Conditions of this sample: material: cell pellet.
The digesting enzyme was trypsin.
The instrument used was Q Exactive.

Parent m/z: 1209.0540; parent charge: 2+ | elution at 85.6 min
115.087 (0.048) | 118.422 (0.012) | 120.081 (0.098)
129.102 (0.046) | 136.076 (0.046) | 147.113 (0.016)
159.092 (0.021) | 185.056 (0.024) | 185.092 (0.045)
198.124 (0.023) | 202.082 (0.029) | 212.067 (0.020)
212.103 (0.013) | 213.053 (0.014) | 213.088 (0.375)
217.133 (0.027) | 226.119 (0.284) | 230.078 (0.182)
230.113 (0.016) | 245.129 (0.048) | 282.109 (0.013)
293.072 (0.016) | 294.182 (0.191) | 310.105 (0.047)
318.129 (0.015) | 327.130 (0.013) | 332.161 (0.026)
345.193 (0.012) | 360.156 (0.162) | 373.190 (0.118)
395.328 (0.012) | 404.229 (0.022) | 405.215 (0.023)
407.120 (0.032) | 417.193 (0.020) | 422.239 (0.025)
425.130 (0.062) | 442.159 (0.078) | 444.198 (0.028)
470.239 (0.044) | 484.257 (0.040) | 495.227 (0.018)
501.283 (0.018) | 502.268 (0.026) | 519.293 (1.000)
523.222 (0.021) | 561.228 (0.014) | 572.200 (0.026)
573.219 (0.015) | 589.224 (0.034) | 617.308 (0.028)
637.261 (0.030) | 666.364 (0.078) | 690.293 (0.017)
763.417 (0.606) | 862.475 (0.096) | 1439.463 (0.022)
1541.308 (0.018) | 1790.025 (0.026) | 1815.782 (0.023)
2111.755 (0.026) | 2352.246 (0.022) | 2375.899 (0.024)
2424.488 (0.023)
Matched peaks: imm(F) (120.081), y1-18 (129.102), imm(Y) (136.076), y1 (147.113), imm(W) (159.092), int(PD-28) (185.092), int(PQ-28) (198.124), a2 (202.082), b2-18 (212.067), int(NP) (212.103), b2-17 (213.053), int(PD) (213.088), int(PF-28) (217.133), int(PQ) (226.119), b2 (230.078), int(PF) (245.129), y2 (294.182), b3-17 (310.105), int(WM) (318.129), b3 (327.130), int(PDF) (360.156), int(FPQ) (373.190), y3-18 (404.229), y3-17 (405.215), int(WMV) (417.193), y3 (422.239), b4-17 (425.130), b4 (442.159), int(PFPQ) (470.239), y4-18 (501.283), y4-17 (502.268), y4 (519.293), int(PDFY) (523.222), a5 (561.228), b5-17 (572.200), b5 (589.224), int(PFPQF) (617.308), int(PDFYN) (637.261), y5 (666.364), y6 (763.417), y7 (862.475)
Likeliest peptide: DNPDFYNSGEWMVVPFPQFK 0.99
Chemical formula: C114H153N25O32S
Theoretical neutral mass: 2416.0834 Da
Mass error: +4.1 ppm
Share of listed intensity explained: 89%
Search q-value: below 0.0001
Protein: ABC transporter substrate-binding protein (HMPREF9195_00521, A0AA87NSU5)
Position in protein: 286-305
Observed mass: 2416.093 Da